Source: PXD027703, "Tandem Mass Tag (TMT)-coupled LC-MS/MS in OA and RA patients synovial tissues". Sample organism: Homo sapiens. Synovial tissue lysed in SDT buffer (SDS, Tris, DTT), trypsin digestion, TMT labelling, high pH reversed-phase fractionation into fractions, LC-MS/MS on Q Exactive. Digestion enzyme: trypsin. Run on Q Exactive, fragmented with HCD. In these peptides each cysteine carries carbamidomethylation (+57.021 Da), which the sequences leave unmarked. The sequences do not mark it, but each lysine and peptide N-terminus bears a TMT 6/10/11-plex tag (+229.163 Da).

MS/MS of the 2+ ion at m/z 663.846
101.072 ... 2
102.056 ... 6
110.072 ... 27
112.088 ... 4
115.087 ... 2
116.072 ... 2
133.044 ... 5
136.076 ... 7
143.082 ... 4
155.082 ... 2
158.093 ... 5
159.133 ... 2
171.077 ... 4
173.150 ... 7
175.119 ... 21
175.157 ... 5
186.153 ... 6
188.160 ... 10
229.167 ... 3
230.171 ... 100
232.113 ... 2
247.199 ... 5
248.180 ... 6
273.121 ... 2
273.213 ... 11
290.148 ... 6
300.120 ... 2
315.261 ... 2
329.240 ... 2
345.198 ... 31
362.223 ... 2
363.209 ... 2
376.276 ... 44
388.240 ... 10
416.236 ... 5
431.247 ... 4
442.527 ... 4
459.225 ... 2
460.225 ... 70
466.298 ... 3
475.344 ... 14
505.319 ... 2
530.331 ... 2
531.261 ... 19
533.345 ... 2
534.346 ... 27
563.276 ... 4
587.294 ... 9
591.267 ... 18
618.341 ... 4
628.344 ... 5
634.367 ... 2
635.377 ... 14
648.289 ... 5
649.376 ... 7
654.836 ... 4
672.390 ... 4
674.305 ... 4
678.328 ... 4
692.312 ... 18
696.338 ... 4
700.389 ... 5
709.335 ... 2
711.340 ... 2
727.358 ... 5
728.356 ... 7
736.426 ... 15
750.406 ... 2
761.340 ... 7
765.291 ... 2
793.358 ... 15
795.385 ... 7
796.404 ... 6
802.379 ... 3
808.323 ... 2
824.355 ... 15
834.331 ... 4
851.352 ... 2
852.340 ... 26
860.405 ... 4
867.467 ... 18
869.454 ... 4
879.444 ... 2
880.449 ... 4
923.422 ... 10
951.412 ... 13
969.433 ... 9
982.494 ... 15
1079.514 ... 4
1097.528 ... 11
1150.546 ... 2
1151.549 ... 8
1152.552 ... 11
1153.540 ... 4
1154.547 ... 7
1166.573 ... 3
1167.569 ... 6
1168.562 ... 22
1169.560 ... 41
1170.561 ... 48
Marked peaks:
376.276,y1
475.344,y2
635.377,y3
736.426,y4
867.467,y5
982.494,y6
345.198,b1
460.225,b2
591.267,b3
692.312,b4
852.340,b5
951.412,b6
618.341,y3-NH3
674.305,b4-H2O
834.331,b5-H2O
563.276,a3
824.355,a5
923.422,a6
654.836,precursor-H2O^2
133.044,immonium C(cam)
230.171,whole tag
Putative IDs:
1. DDMTCVK 99%
Mods: only the fixed ones; Formula: C49[13C]8H97N11[15N]2O18S2; Matched intensity: 45%; Backbone bonds with an ion: 6 of 6; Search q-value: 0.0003; Protein match: 4-trimethylaminobutyraldehyde dehydrogenase (ALDH9A1, P49189); Location: 383-389; Stretches of unproven order: none